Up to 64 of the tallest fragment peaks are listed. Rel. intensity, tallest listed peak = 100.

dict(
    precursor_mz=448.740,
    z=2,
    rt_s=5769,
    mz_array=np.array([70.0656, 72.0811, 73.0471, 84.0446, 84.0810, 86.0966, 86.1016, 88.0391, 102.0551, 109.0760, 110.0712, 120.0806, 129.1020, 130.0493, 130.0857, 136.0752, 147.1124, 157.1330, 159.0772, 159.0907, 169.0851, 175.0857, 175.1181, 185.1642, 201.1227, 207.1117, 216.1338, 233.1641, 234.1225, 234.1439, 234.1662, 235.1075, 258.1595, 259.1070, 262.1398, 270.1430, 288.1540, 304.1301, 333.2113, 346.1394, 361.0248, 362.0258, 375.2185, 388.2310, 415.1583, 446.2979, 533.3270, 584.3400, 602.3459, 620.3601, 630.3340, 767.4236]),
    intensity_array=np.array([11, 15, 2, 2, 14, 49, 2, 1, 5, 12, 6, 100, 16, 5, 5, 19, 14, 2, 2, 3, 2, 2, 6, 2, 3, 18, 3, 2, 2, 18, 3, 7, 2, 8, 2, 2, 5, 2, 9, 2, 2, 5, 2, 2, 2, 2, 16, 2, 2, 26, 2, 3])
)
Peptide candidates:
* [+42.0106]-SFSSIVSK (secure, 99%)
Formula: C40H65N9O14
Calculated mass: 895.4651 Da
Share of listed intensity explained: 77%
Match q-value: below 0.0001
Source protein: Nicotinamide riboside transporter 1 (NRT1, Q08485)
Residues: 2-9
Protein's organism: Saccharomyces cerevisiae
Stretches of unproven order: none
Fragment annotation: 72.0811 is imm. V | 84.0810 is imm. K-NH3 | 86.0966 is imm. L/I | 102.0551 is a1 | 120.0806 is imm. F | 129.1020 is y1-H2O | 130.0493 is b1 | 130.0857 is y1-NH3 | 147.1124 is y1 | 201.1227 is int(SI) | 207.1117 is int(FS-CO) | 216.1338 is y2-H2O | 234.1439 is y2 | 235.1075 is int(FS) | 258.1595 is y5-H2O²⁺ | 259.1070 is b2-H2O | 270.1430 is int(SSI-H2O) | 288.1540 is int(SSI) | 333.2113 is y3 | 346.1394 is b3-H2O | 446.2979 is y4 | 533.3270 is y5 | 602.3459 is y6-H2O | 620.3601 is y6 | 767.4236 is y7

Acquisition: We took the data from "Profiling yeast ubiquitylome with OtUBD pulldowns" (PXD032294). The origin of the sample is Saccharomyces cerevisiae. Sample conditions: material: whole cell lysate, affinity pulldown eluate; medium: YPD; time: mid-exponential phase. The sample was digested using trypsin. For these measurements the instrument was Q Exactive.